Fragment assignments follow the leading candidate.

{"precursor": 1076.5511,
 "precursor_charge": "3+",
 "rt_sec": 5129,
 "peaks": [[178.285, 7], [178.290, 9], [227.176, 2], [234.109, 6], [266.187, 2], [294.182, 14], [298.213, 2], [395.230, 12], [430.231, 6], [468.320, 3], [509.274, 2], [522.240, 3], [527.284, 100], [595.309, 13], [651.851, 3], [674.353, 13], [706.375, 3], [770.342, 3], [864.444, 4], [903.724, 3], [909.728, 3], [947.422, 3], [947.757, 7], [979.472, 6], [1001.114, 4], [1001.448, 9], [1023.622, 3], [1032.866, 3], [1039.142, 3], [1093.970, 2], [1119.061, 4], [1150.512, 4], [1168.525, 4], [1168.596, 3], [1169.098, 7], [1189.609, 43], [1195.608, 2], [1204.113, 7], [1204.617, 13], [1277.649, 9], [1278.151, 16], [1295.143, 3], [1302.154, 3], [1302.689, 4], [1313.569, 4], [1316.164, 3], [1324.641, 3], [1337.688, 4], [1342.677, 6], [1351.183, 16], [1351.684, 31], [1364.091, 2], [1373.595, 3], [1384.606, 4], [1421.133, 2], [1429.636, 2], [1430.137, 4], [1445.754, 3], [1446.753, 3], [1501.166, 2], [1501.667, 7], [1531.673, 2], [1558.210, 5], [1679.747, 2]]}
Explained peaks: y3 234.109; y5 430.231; y6 527.284; y7 674.353; b2 227.176; b3 298.213; b5 468.320; b10 1023.622; b21++ 1119.061; b22++ 1168.596; b23++ 1204.113; b24++ 1277.649; b25++ 1351.183; y6-H2O 509.274; b23-NH3++ 1195.608; b25-NH3++ 1342.677; int(PPV) 294.182; int(PPVT) 395.230; b22++ iso1 1169.098; b23++ iso1 1204.617; b24++ iso1 1278.151; b25++ iso1 1351.684
Best match: LLAAVNQTLVSFDHPLTDGDEVAFFPPVTGG
Estimated probability: 90%
Other possibilities: none found
Protein match: Molybdopterin synthase sulfur carrier subunit (moaD, P30748)
Protein positions: 51-81
Organism: Escherichia coli
Observed mass: 3226.631 Da
Order taken from the database: A4-V5, N6-V10, S11-E21, P27-V28, T29-G31

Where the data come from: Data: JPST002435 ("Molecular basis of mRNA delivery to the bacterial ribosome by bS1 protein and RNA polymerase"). The sample was prepared from Escherichia coli. The sample: fraction: peptide SEC fraction 5. The peptides result from digestion with trypsin. Fragmentation was carried out by HCD, with Orbitrap Fusion Lumos as the instrument.